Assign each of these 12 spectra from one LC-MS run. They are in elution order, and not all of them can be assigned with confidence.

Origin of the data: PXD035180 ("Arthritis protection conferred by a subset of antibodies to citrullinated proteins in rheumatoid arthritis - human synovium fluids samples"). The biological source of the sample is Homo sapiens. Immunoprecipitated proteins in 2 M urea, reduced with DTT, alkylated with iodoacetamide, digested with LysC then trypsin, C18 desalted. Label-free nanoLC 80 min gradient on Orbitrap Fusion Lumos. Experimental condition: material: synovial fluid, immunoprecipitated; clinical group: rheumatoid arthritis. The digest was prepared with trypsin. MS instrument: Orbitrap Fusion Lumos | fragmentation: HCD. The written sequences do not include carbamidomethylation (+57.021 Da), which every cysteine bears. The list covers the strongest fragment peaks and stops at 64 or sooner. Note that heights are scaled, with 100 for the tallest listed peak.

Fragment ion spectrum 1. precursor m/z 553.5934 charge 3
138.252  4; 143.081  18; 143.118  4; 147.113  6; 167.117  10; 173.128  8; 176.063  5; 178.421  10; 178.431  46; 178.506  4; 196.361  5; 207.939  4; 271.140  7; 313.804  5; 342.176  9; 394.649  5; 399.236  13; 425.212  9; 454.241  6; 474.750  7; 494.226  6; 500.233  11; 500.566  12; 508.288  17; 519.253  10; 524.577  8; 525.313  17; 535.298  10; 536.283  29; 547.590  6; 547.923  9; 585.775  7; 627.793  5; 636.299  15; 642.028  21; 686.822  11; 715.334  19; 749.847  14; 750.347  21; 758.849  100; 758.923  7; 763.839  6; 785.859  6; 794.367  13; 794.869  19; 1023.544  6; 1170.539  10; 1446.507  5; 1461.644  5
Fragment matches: y1+ at 147.113 | y6++ at 425.212 | y9+ at 1170.539 | y9++ at 585.775 | y10++ at 636.299 | y11++ at 686.822 | y12++ at 715.334 | y13++ at 758.849 | y14++ at 794.367 | b2+ at 143.081 | y13-H2O++ at 749.847 | y14-NH3++ at 785.859 | prec-H2O+++ at 547.590 | prec-NH3+++ at 547.923 | y13-H2O++ iso1 at 750.347 | y14++ iso1 at 794.869
Putative peptide: AASGTTGTYQEW(ox)KDK
How sure: leaning, 70%

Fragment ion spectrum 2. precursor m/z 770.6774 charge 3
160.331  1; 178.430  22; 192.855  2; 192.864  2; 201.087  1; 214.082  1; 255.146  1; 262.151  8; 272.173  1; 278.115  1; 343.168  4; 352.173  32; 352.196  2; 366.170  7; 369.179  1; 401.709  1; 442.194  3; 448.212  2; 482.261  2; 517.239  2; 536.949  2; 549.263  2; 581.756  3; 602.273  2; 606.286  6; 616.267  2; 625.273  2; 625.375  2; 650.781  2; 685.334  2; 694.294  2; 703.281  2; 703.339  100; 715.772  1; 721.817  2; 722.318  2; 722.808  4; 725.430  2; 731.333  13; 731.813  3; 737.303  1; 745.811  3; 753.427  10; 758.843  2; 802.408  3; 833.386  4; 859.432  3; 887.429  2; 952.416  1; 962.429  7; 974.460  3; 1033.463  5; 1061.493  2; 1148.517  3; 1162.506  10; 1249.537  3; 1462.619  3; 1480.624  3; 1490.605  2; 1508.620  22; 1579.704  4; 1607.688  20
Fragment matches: y2+ at 262.151 | y4+ at 448.212 | y5+ at 549.263 | y6+ at 606.286 | y7+ at 703.339 | y7++ at 352.173 | y8+ at 802.408 | y8++ at 401.709 | y9+ at 859.432 | y10+ at 974.460 | y11+ at 1061.493 | y12+ at 1148.517 | b6+ at 833.386 | b7+ at 962.429 | b8+ at 1033.463 | b8++ at 517.239 | b9+ at 1162.506 | b9++ at 581.756 | b10+ at 1249.537 | b10++ at 625.273 | b13+ at 1508.620 | b14+ at 1607.688 | y7-H2O+ at 685.334 | y7-H2O++ at 343.168 | b10-H2O++ at 616.267 | b13-H2O+ at 1490.605 | b13-H2O++ at 745.811 | a13+ at 1480.624 | a14+ at 1579.704 | EA internal at 201.087 | YN internal at 278.115 | S(fo)GVP internal at 369.179 | PGTAD internal at 442.194
Putative peptide: KYTYNYEAESSS(fo)GVPGTADSR
How sure: leaning, 80%
Competing matches: KYTYNYEAESS(fo)SGVPGTADSR, doubtful, 5%

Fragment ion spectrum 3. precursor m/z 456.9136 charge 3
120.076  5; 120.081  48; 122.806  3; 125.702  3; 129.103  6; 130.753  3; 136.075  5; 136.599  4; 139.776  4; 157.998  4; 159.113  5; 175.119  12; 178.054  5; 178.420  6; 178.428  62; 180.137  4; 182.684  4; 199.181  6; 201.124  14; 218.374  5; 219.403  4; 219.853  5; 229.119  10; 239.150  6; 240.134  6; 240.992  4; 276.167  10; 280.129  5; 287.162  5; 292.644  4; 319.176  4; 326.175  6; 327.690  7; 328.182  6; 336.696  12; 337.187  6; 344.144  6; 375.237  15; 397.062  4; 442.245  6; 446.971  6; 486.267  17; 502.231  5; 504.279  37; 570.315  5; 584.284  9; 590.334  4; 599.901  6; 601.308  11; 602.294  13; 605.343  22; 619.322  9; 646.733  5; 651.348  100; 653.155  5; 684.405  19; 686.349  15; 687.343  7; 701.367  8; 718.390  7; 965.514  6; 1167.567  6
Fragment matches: y1+ at 175.119 | y2+ at 276.167 | y3+ at 375.237 | y4+ at 504.279 | y5+ at 651.348 | y5++ at 326.175 | y8+ at 965.514 | b5+ at 619.322 | b6+ at 718.390 | y4-H2O+ at 486.267 | b2-H2O+ at 239.150 | b2-NH3+ at 240.134 | b2-H2O++ at 120.081 | b5-H2O+ at 601.308 | b5-NH3+ at 602.294 | b6-NH3+ at 701.367 | VT internal at 201.124 | T(fo)V internal at 229.119
Putative peptide: QKFQSVFT(fo)VTR
How sure: fairly confident, 90%

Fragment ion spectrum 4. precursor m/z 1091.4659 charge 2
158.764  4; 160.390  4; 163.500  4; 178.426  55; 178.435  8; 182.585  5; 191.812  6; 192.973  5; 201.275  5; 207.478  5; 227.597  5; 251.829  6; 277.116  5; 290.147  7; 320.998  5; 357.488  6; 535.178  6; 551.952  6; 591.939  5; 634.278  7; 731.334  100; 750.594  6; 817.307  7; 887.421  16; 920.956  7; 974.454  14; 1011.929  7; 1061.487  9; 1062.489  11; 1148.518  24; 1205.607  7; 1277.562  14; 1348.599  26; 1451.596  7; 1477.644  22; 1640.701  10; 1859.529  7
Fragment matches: y2+ at 290.147 | y6+ at 634.278 | y7+ at 731.334 | y9+ at 887.421 | y10+ at 974.454 | y11+ at 1061.487 | y12+ at 1148.518 | y13+ at 1277.562 | y14+ at 1348.599 | y15+ at 1477.644 | y16+ at 1640.701 | b13+ at 1451.596 | b6-NH3+ at 817.307 | y11+ iso1 at 1062.489
Putative peptide: YTYNYEAESSSGVPGTADS(fo)R
How sure: fairly confident, 85%

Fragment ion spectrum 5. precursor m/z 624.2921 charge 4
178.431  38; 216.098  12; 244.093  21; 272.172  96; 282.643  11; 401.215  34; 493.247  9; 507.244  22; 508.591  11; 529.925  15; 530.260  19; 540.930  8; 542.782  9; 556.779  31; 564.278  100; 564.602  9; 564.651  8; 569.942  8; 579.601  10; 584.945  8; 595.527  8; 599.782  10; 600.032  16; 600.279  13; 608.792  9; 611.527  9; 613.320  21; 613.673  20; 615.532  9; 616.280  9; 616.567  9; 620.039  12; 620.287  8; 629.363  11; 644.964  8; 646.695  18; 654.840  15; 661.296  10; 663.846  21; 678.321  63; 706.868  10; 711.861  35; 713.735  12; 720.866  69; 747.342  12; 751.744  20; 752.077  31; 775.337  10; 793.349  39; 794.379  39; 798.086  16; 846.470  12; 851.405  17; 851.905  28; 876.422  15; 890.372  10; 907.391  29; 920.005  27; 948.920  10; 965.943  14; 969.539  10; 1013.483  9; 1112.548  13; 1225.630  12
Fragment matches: y2+ at 272.172 | y3+ at 401.215 | y4+ at 564.278 | y4++ at 282.643 | y5+ at 678.321 | y6+ at 793.349 | y7+ at 907.391 | b2+ at 244.093 | b7+ at 876.422 | b8+ at 1013.483 | b8++ at 507.244 | b9+ at 1112.548 | b9++ at 556.779 | b10+ at 1225.630 | b10++ at 613.320 | b11++ at 663.846 | b12++ at 720.866 | b13++ at 794.379 | b13+++ at 529.925 | b14++ at 851.405 | b16++ at 965.943 | y5-NH3+ at 661.296 | y6-H2O+ at 775.337 | y7-NH3+ at 890.372 | b11-H2O++ at 654.840 | b12-H2O++ at 711.861 | a2+ at 216.098 | prec-NH3++++ at 620.039 | b13+++ iso1 at 530.260 | prec-NH3++++ iso1 at 620.287 | b14++ iso1 at 851.905
Putative peptide: DQTIRFDHVITNM(ox)NN(deam)NYEPR
How sure: fairly confident, 95%

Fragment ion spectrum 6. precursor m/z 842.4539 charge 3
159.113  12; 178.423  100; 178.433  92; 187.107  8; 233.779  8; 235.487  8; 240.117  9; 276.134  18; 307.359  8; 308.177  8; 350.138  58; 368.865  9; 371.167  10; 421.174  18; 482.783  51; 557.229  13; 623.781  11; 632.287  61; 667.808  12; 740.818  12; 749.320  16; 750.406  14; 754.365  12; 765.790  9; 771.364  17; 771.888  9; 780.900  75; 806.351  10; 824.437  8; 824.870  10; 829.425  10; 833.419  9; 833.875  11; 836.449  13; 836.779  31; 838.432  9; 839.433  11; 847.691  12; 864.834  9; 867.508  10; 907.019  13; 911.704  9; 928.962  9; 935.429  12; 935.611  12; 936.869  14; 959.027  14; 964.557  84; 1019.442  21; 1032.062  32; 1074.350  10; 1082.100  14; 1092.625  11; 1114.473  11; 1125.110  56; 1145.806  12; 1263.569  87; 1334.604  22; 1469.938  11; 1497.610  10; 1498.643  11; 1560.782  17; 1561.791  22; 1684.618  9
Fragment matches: y8+ at 867.508 | y9+ at 964.557 | y9++ at 482.783 | y10+ at 1092.625 | y18++ at 1032.062 | y20++ at 1125.110 | y20+++ at 750.406 | b2+ at 276.134 | b13+ at 1560.782 | b13++ at 780.900 | b14++ at 829.425 | b13-H2O++ at 771.888 | prec-NH3+++ at 836.449 | prec-NH3+++ iso1 at 836.779 | b13+ iso1 at 1561.791
Putative peptide: FQSVFTVTRQTHQPPAPNSLIR with an M+1 precursor
How sure: tentative, 60%

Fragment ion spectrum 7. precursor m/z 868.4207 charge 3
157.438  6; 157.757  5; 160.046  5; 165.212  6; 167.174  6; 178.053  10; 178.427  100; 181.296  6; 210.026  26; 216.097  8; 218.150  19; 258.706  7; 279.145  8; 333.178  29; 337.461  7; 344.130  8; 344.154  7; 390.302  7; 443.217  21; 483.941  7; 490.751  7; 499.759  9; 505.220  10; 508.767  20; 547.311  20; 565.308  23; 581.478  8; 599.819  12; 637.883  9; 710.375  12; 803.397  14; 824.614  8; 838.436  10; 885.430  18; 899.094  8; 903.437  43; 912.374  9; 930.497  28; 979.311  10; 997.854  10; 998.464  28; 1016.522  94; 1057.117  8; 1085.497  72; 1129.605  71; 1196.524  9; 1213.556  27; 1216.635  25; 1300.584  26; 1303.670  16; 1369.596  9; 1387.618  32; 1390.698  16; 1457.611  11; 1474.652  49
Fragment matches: y2+ at 218.150 | y3+ at 333.178 | y5+ at 547.311 | y6+ at 710.375 | y7+ at 838.436 | y8+ at 998.464 | y9+ at 1085.497 | y10+ at 1213.556 | y11+ at 1300.584 | y12+ at 1387.618 | y13+ at 1474.652 | b4+ at 505.220 | b8+ at 903.437 | b9+ at 1016.522 | b9++ at 508.767 | b10+ at 1129.605 | b10++ at 565.308 | b11+ at 1216.635 | b12+ at 1303.670 | b13+ at 1390.698 | b15++ at 803.397 | y10-NH3+ at 1196.524 | b8-H2O+ at 885.430 | b8-H2O++ at 443.217 | b9-H2O++ at 499.759 | b11-H2O++ at 599.819 | SQ internal at 216.097
Putative peptide: (carb)-GM(ox)TRPLSTLISSSQSCQYTLDAK
How sure: leaning, 70%

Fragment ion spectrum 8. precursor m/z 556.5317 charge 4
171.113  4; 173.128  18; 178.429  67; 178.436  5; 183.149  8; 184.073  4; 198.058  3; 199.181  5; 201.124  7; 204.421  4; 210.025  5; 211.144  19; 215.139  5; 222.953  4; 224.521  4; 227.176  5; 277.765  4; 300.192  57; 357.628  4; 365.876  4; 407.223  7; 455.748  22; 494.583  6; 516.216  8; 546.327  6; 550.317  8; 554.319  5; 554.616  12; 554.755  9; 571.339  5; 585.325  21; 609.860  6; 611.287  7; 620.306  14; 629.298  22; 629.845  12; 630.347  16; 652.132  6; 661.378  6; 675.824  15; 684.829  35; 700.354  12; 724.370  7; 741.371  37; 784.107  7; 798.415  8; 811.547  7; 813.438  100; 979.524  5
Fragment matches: y5+ at 546.327 | y8+ at 979.524 | y10++ at 620.306 | y11++ at 684.829 | y12++ at 741.371 | y12+++ at 494.583 | b5+ at 516.216 | b6+ at 629.298 | y11-H2O++ at 675.824 | b6-H2O+ at 611.287 | b7-H2O+ at 724.370 | PTELL internal at 554.319
Putative peptide: MGPTELLIEMEDW(kyn)KGDKVK
How sure: doubtful, 35%

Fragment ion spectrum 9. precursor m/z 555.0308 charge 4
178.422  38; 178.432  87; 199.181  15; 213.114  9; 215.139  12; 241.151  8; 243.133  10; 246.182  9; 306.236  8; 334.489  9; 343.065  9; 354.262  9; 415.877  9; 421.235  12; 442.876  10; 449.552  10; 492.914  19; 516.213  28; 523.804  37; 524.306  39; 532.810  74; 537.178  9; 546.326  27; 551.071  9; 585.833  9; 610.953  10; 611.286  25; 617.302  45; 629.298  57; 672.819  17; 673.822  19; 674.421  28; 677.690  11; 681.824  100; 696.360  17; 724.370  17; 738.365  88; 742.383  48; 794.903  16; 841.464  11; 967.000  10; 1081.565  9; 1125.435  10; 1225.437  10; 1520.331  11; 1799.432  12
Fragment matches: y2+ at 246.182 | y5+ at 546.326 | y6+ at 674.421 | y10++ at 617.302 | y11++ at 681.824 | y12++ at 738.365 | y13++ at 794.903 | b5+ at 516.213 | b6+ at 629.298 | b7+ at 742.383 | y11-H2O++ at 672.819 | b6-H2O+ at 611.286 | b7-H2O+ at 724.370 | EL-CO internal at 215.139 | EL internal at 243.133
Putative peptide: MGPTELLIEM(ox)ED(-h2o)WKGDKVK
How sure: doubtful, 20%
Competing matches: MGPTELLIEM(ox)E(-h2o)DWKGDKVK, doubtful, 15%

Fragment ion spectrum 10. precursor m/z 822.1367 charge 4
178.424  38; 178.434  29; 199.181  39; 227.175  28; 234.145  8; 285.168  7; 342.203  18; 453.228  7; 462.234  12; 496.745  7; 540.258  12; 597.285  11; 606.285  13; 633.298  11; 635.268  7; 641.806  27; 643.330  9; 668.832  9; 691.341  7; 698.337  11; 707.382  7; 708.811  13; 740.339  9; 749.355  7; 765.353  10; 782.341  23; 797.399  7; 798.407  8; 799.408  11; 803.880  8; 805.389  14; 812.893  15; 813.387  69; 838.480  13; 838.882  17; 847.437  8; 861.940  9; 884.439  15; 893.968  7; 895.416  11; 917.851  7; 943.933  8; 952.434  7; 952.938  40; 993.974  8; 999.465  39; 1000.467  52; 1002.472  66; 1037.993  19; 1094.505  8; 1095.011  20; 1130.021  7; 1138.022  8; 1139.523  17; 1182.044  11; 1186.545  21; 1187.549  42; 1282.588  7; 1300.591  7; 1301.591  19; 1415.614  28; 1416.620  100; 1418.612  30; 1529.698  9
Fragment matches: y11++ at 635.268 | y12+ at 1416.620 | y12++ at 708.811 | y13++ at 782.341 | y14++ at 838.882 | y15++ at 895.416 | y15+++ at 597.285 | y16++ at 952.938 | y17++ at 1002.472 | y18++ at 1037.993 | y19++ at 1095.011 | y21++ at 1182.044 | b2+ at 285.168 | b6+ at 707.382 | b8++ at 462.234 | b11++ at 606.285 | b12+ at 1282.588 | b12++ at 641.806 | b13++ at 691.341 | b15++ at 805.389 | b16++ at 861.940 | y16-H2O++ at 943.933 | y20-NH3++ at 1130.021 | b8-H2O++ at 453.228 | b9-H2O++ at 496.745 | b10-H2O++ at 540.258 | b12-NH3++ at 633.298 | b14-NH3++ at 740.339 | LL-CO internal at 199.181 | LL internal at 227.175 | DLL internal at 342.203
Putative peptide: QRPPDLDTSSNAVDLLFFTDESGDSRGW(diox)K
How sure: doubtful, 30%

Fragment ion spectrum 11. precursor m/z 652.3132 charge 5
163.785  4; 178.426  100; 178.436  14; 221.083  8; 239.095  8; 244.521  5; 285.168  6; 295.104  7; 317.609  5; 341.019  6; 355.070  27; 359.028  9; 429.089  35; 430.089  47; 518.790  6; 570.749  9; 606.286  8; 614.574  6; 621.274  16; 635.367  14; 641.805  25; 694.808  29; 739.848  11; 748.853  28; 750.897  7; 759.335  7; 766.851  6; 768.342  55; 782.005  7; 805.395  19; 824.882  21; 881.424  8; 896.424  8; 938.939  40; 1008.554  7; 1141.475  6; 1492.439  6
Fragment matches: y8+ at 896.424 | y10++ at 570.749 | y11++ at 621.274 | y12++ at 694.808 | y13++ at 768.342 | y14++ at 824.882 | y15++ at 881.424 | y16++ at 938.939 | b2+ at 285.168 | b11++ at 606.286 | b12++ at 641.805 | b14++ at 748.853 | b15++ at 805.395 | y13-H2O++ at 759.335 | b14-H2O++ at 739.848
Putative peptide: QRPPDLDTSSNAVDLLFFTDESGDSRGW(kyn)K
How sure: doubtful, 35%

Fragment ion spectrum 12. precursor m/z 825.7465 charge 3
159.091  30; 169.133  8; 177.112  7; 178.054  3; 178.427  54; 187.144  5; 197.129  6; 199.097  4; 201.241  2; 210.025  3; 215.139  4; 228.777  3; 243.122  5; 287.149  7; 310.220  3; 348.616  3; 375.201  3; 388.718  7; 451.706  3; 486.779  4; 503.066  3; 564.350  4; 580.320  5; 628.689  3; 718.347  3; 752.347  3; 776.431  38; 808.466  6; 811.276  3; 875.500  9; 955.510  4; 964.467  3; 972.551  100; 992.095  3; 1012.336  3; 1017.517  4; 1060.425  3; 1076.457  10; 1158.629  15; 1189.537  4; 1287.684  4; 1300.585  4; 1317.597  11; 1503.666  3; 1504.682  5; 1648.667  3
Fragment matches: y4+ at 564.350 | y6+ at 776.431 | y6++ at 388.718 | y7+ at 875.500 | y8+ at 972.551 | y8++ at 486.779 | y9+ at 1158.629 | b2+ at 215.139 | b6+ at 718.347 | b9+ at 1076.457 | b10+ at 1189.537 | b11+ at 1317.597 | b12+ at 1503.666 | b2-H2O+ at 197.129 | a2+ at 187.144 | immonium W at 159.091 | b12+ iso1 at 1504.682
Putative peptide: TIDQM(ox)LNS(fo)ELQWPVPDIYLR
How sure: tentative, 40%